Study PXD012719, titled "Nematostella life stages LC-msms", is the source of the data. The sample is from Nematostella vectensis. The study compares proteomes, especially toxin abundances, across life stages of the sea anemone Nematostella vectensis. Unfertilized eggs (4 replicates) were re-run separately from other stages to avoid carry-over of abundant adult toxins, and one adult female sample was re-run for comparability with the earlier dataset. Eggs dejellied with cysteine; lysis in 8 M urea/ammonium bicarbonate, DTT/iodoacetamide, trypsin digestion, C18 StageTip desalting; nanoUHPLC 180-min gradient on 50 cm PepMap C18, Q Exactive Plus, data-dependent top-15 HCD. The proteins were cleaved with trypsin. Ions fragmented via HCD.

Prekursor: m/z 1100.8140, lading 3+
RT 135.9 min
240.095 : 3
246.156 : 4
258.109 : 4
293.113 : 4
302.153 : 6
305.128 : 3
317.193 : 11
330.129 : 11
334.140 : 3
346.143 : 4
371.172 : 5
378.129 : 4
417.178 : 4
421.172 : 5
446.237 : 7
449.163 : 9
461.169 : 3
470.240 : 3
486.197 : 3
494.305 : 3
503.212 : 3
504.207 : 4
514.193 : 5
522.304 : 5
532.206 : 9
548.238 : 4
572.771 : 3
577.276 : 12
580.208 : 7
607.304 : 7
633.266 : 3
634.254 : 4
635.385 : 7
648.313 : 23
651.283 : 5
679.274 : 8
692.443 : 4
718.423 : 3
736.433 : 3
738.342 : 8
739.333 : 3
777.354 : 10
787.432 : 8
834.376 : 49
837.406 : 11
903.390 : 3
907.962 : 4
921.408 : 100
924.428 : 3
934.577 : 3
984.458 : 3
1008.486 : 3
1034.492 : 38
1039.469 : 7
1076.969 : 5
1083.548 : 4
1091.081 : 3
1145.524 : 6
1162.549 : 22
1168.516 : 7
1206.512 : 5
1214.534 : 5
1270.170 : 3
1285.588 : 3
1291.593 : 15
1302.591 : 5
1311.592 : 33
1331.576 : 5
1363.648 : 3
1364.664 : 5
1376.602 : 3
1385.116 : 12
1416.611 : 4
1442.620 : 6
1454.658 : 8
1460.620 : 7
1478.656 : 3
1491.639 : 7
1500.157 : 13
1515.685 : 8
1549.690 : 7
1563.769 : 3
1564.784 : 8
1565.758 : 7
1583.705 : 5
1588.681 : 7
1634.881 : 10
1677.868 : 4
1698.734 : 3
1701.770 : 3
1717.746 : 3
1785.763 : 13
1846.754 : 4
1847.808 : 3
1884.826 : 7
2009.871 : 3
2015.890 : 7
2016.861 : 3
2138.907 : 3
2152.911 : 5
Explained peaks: {"246.156": "y2 +AR", "317.193": "y3 +A", "446.237": "y4 +E", "577.276": "y5 +M", "648.313": "y6 +A", "777.354": "y7 +E", "834.376": "y8 +G", "921.408": "y9 +S", "1034.492": "y10 +L", "1162.549": "y11 +Q", "1291.593": "y12 +E", "1454.658": "y13 +Y", "1583.705": "y14 +E", "1698.734": "y15 +D", "1785.763": "y16 +S", "1884.826": "y17 +V", "2015.890": "y18 +M", "2152.911": "y19 +H", "1076.969": "y19++", "1206.512": "y21++ +C(+57.02)V", "1311.592": "y23++ +PL", "1385.116": "y24++ +F", "1442.620": "y25++ +D", "1500.157": "y26++ +D", "1549.690": "y27++ +V", "302.153": "b3 +AMV", "417.178": "b4 +D", "532.206": "b5 +D", "679.274": "b6 +F", "1285.588": "b11", "1416.611": "b12 +M", "1515.685": "b13 +V", "1717.746": "b15 +SD", "1846.754": "b16 +E", "2009.871": "b17 +Y", "2138.907": "b18 +E", "903.390": "y9-H2O", "1145.524": "y11-NH3", "572.771": "y11-H2O++", "1302.591": "y23-H2O++", "1376.602": "y24-NH3++", "1491.639": "y26-NH3++", "514.193": "b5-H2O", "651.283": "a6", "258.109": "int. EQ", "293.113": "int. EY", "330.129": "int. VDD", "346.143": "int. MVD", "371.172": "int. PLC(+57.02)", "378.129": "int. DDF", "421.172": "int. YEQ", "461.169": "int. MVDD", "470.240": "int. PLC(+57.02)V", "607.304": "int. PLC(+57.02)VH", "738.342": "int. PLC(+57.02)VHM"}
Call: AMVDDFPLC(+57.02)VHMVSDEYEQLSGEAMEAAR
Posterior probability: 0.99
Also possible: none
Modifications: carbamidomethylation on C9
Precursor mass error: -1.3 ppm
Matched intensity: 73%
Bond coverage: 24 of 28
Species: Nematostella vectensis
Stretches of unproven order: A1-M2, P7-L8, C9-V10, A28-R29